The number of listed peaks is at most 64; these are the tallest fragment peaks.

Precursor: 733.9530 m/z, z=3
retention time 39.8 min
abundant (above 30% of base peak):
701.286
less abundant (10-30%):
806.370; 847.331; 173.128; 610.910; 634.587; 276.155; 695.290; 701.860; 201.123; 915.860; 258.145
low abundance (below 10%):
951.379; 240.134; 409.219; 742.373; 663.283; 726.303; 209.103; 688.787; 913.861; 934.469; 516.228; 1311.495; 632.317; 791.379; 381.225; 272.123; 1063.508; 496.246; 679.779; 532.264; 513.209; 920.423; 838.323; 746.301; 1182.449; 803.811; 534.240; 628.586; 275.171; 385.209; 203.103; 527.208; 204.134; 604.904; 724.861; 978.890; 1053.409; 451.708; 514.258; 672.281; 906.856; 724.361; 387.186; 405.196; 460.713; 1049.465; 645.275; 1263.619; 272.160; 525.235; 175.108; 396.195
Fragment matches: y2 +EK (276.16); y3 +E (405.20); y3²⁺ (203.10); y4 +E (534.24); y5 +E (663.28); y6 +K (791.38); y6²⁺ (396.20); y7 +E (920.42); y7²⁺ (460.71); y8 +E (1049.47); y8²⁺ (525.24); b2 +SL (201.12); b3 +A (272.16); b4 +H (409.22); b5 +S (496.25); b7 +DD (726.30); y2-H2O (258.15); y3-H2O (387.19); y4-H2O (516.23); y5-H2O (645.28); y7-H2O²⁺ (451.71); y11-H3PO4²⁺ (688.79); y12-H3PO4²⁺ (746.30); y13-H3PO4²⁺ (803.81); y14-H3PO4²⁺ (847.33); y15-H3PO4²⁺ (915.86); y16-H3PO4²⁺ (951.38); b10-H3PO4 (1053.41); b10-H3PO4²⁺ (527.21); b11-H3PO4 (1182.45); b12-H3PO4 (1311.50); b16-H3PO4²⁺ (913.86); a2 (173.13); a4 (381.23); p-H3PO4³⁺ (701.29); int AH (209.10)
First choice: SLAHSDDES(ph)EEEKEEEEK (confident)
Molecular formula: C84H131N22O45P
Share of listed intensity explained: 64%
Bond coverage: 12 of 17
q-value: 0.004
Measured neutral mass: 2198.837 Da

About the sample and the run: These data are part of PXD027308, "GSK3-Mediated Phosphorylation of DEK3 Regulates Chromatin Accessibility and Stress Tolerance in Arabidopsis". The sample originates from Arabidopsis thaliana. Conditions of this sample: material: seedling nuclei; time: 10 days old; genotype: DEK3 T313A-GFP (phospho-null); treatment: GFP immunoprecipitation; extract: anti-GFP pull-down of cross-linked nuclear extract. The proteins had been digested by trypsin. Instrument = Q Exactive; fragmentation = HCD.